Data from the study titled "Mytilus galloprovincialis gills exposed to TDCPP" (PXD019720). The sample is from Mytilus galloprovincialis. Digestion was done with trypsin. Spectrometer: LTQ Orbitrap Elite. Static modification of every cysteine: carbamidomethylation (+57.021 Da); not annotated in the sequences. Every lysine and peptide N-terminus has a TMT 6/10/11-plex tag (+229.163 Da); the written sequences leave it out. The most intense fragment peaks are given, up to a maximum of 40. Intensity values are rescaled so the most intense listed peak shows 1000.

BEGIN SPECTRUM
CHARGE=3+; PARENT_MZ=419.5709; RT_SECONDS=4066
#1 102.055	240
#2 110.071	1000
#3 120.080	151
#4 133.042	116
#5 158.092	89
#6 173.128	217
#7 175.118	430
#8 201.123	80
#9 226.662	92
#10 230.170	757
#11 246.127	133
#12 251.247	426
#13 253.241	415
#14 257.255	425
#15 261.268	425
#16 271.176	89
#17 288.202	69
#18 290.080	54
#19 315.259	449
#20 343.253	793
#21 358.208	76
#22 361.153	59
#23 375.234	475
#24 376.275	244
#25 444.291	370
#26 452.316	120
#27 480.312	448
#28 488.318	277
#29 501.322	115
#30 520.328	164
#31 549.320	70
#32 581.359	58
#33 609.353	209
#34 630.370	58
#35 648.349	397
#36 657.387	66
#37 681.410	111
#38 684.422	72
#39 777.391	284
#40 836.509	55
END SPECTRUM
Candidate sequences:
  IHECISIR, confident
Calculated mass: 1255.6910 Da; Share of listed intensity explained: 67%; Bond coverage: 7 of 7; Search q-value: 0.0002; Source protein: Eukaryotic translation initiation factor 3 subunit E (MGAL_10B018328, A0A8B6E095); Residues: 346-353; Organism: Mytilus galloprovincialis; Residues whose order the peaks leave open: none
What each peak is:
m/z 175.118: y1+
m/z 288.202: y2+
m/z 375.234: y3+
m/z 488.318: y4+
m/z 648.349: y5+
m/z 777.391: y6+
m/z 343.253: b1+
m/z 480.312: b2+
m/z 609.353: b3+
m/z 158.092: y1-NH3+
m/z 271.176: y2-NH3+
m/z 358.208: y3-NH3+
m/z 315.259: a1+
m/z 452.316: a2+
m/z 581.359: a3+
m/z 173.128: int. IS-CO
m/z 201.123: int. IS
m/z 290.080: int. EC
m/z 361.153: int. CIS
m/z 102.055: imm(E)
m/z 110.071: imm(H)
m/z 133.042: imm(C(cam))
m/z 230.170: intact tag